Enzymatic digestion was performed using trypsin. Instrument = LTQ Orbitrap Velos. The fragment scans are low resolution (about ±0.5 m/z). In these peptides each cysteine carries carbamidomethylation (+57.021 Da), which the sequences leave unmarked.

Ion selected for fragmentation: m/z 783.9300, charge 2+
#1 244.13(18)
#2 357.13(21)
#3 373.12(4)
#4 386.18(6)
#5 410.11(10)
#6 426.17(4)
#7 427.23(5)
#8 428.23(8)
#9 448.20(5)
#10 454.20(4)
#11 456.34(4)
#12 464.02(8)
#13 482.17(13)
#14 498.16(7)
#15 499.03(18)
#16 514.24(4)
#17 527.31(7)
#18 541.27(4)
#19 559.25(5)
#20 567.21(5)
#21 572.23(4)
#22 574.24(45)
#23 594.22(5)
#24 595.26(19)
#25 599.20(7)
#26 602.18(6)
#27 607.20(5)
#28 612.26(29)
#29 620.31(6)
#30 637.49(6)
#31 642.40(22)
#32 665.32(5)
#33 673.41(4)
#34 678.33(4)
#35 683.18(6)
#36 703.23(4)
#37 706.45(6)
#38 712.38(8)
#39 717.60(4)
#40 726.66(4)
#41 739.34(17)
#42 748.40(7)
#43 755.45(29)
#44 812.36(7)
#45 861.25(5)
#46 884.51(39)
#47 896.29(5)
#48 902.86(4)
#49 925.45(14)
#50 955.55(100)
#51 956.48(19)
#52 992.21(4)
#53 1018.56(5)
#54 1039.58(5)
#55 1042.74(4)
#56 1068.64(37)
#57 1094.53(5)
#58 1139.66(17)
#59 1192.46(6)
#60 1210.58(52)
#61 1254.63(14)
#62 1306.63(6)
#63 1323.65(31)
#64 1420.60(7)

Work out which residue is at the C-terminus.
Lysine (K).

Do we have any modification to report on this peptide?
Modifications to report: none.

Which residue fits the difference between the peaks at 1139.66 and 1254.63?
A gap of 114.97 fits aspartate (D), residue mass 115.03.

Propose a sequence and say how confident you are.
  NPTDAIAEIDAVLPK 0.99

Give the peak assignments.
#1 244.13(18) y2
#2 357.13(21) y3
#3 373.12(4) none
#4 386.18(6) none
#5 410.11(10) b4-H2O
#6 426.17(4) none
#7 427.23(5) none
#8 428.23(8) b4
#9 448.20(5) none
#10 454.20(4) none
#11 456.34(4) y4
#12 464.02(8) none
#13 482.17(13) b5-NH3
#14 498.16(7) none
#15 499.03(18) b5
#16 514.24(4) none
#17 527.31(7) y5
#18 541.27(4) none
#19 559.25(5) none
#20 567.21(5) none
#21 572.23(4) none
#22 574.24(45) none
#23 594.22(5) b6-H2O
#24 595.26(19) b6-NH3
#25 599.20(7) none
#26 602.18(6) none
#27 607.20(5) none
#28 612.26(29) b6
#29 620.31(6) none
#30 637.49(6) none
#31 642.40(22) y6
#32 665.32(5) b7-H2O
#33 673.41(4) none
#34 678.33(4) y13^2+
#35 683.18(6) b7
#36 703.23(4) none
#37 706.45(6) none
#38 712.38(8) none
#39 717.60(4) none
#40 726.66(4) none
#41 739.34(17) none
#42 748.40(7) none
#43 755.45(29) y7
#44 812.36(7) b8
#45 861.25(5) none
#46 884.51(39) y8
#47 896.29(5) none
#48 902.86(4) none
#49 925.45(14) b9
#50 955.55(100) y9
#51 956.48(19) y9 M+1
#52 992.21(4) none
#53 1018.56(5) none
#54 1039.58(5) none
#55 1042.74(4) none
#56 1068.64(37) y10
#57 1094.53(5) b11-NH3
#58 1139.66(17) y11
#59 1192.46(6) none
#60 1210.58(52) b12
#61 1254.63(14) y12
#62 1306.63(6) b13-NH3
#63 1323.65(31) b13
#64 1420.60(7) b14

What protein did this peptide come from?
Hypothetical_protein_conserved (CGC20_25645, A0A3S7X2A6), residues 76 to 90 (not unique: other genes encoding it, 1).

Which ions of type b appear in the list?
b4, b5, b6, b7, b8, b9, b12, b13 and b14.

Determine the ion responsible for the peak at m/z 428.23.
m/z 428.23 is b4: the first 4 residues (NPTD), charge 1+.

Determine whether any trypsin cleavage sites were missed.
Zero missed sites.